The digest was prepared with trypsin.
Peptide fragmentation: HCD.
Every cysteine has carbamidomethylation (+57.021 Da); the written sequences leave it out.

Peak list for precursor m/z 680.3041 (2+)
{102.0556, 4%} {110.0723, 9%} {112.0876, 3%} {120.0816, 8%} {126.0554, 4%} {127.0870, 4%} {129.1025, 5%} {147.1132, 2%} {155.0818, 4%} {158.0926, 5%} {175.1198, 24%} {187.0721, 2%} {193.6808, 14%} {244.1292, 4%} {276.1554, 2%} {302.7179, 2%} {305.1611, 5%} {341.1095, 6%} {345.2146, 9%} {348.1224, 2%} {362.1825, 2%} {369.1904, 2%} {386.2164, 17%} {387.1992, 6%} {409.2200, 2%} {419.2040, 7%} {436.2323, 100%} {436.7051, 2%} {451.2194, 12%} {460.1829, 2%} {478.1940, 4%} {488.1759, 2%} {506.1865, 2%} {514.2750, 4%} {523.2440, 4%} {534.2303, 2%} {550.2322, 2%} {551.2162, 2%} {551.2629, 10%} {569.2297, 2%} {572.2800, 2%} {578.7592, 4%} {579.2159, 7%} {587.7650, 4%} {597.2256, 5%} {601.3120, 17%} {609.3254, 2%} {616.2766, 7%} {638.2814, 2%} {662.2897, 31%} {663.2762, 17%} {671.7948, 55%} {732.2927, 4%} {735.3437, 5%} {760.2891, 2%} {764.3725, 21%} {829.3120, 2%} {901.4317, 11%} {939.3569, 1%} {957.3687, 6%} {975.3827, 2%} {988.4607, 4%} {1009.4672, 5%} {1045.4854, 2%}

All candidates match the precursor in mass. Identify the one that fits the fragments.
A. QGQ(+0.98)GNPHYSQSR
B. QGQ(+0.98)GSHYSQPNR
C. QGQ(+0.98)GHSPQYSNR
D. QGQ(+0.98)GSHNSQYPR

It is B, QGQ(+0.98)GSHYSQPNR. Ion matches (b and y): 6 for A, 12 for B, 7 for C and 9 for D.

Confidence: 0.90
Peak labels:
671.7948: precursor-NH3++
175.1198: y1
764.3725: y6
386.2164: y3
601.3120: y5
451.2194: y7++
901.4317: y7
110.0723: immonium H
616.2766: y11++
579.2159: b6-NH3
957.3687: b9-NH3
158.0926: a2
988.4607: y8
523.2440: y9++
587.7650: y10++
514.2750: y4
578.7592: y10-H2O++
112.0876: immonium R-NH3
187.0721: internal GQ(+0.98)
369.1904: y3-NH3
829.3120: b8-NH3
1045.4854: y9